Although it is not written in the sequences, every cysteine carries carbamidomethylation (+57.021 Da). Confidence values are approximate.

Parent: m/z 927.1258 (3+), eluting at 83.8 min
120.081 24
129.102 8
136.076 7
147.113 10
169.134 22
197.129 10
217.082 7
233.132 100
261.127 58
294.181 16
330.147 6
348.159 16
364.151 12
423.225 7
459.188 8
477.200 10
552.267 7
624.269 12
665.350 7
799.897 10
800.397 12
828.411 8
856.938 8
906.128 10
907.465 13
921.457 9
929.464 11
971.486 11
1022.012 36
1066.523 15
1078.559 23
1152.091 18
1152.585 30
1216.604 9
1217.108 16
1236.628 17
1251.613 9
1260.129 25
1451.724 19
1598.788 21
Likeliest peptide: M[Oxidation]LSEFITETIFSQGLHTYLEEFK
ID confidence: almost certain
PTMs: oxidation on M1
Calculated monoisotopic mass: 2778.3462 Da
Precursor mass error: +3.4 ppm
Share of listed intensity explained: 92%
Bonds covered: 17 of 22
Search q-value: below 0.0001
Observed mass: 2778.356 Da
Peak assignments:
147.113 y1
294.181 y2
423.225 y3
552.267 y4
665.350 y5
828.411 y6
929.464 y7
1066.523 y8
1236.628 y10
1451.724 y12
1598.788 y13
799.897 y13^2
971.486 y16^2
1022.012 y17^2
1078.559 y18^2
1152.091 y19^2
1216.604 y20^2
1260.129 y21^2
261.127 b2
348.159 b3
477.200 b4
624.269 b5
129.102 y1-18
1251.613 y21-17^2
197.129 b2-64
330.147 b3-18
459.188 b4-18
233.132 a2
921.457 p-17^3
217.082 internal SE
364.151 internal SEF
120.081 immonium F
136.076 immonium Y
800.397 y13^2 iso1
1152.585 y19^2 iso1
1217.108 y20^2 iso1

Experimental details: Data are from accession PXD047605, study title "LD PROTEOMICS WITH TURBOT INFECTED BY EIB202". Species: Scophthalmus maximus. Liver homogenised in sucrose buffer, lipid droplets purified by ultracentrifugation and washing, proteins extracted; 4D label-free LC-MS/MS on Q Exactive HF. The sample: material: liver lipid droplets; time: 48 hours post-injection; treatment: PBS injection (control). The protein sample was treated with trypsin for digestion. Mass spectrometer Q Exactive HF, fragmentation HCD.